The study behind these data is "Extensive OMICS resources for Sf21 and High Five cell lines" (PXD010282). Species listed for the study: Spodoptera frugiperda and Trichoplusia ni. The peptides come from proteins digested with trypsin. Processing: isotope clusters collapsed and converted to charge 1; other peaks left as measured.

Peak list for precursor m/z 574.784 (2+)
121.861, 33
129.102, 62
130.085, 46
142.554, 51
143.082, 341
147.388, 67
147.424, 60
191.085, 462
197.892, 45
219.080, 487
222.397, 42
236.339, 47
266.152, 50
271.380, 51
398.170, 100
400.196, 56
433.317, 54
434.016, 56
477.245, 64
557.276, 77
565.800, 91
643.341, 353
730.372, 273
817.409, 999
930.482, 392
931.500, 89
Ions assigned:
643.34 → y6
730.37 → y7
817.41 → y8
930.48 → y9
219.08 → b2
129.10 → y1-H2O
130.09 → y1-NH3
400.20 → y8-H2O++
191.09 → a2
398.17 → int(PQGD)
Suggested sequence: SMISSPQGDVK (0.90)
Calculated mass: 1147.5543 Da; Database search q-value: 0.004; Observed mass: 1147.553 Da; Order taken from the database: S1-M2, P6-K11